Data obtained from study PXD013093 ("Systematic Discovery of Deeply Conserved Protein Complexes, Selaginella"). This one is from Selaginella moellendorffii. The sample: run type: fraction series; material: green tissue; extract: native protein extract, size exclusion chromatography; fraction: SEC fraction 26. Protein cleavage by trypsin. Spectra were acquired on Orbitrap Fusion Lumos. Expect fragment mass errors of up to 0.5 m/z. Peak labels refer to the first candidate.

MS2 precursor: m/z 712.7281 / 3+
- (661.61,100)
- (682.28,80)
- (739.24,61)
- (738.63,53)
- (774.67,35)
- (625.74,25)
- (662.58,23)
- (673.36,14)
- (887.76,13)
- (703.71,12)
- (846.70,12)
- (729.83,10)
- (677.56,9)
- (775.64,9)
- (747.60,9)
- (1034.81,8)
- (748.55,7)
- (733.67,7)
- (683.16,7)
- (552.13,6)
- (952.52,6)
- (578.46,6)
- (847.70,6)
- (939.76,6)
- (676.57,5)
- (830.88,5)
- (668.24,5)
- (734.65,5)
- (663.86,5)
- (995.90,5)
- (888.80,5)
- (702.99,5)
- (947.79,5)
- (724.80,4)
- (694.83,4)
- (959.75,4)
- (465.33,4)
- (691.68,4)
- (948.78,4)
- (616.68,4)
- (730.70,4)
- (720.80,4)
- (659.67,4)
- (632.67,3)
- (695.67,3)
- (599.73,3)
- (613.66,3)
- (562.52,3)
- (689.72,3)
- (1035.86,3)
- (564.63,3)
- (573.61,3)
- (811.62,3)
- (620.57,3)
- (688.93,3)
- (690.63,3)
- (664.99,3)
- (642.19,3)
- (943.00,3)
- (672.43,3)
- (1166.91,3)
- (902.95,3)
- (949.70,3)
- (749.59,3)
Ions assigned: 661.61 is y7 | 774.67 is y8 +L | 887.76 is y9 +L | 1034.81 is y10 +F | 691.68 is y13^2+ +AIY | 939.76 is b9 | 552.13 is b10^2+ +Y | 625.74 is b11^2+ +F | 682.28 is b12^2+ +L | 738.63 is b13^2+ +L | 673.36 is b12-H2O^2+ | 729.83 is b13-H2O^2+ | 662.58 is y7 isotope | 775.64 is y8 isotope | 888.80 is y9 isotope | 1035.86 is y10 isotope
Candidate peptides:
1) VDRPVSTAIYFLLPSGSVSK (99%)
Mods: none
Intensity explained: 59%
Backbone bonds with an ion: 6 of 19
Neutral mass: 2135.162 Da
Residues whose order the peaks leave open: V1-T7, A8-I9, P14-K20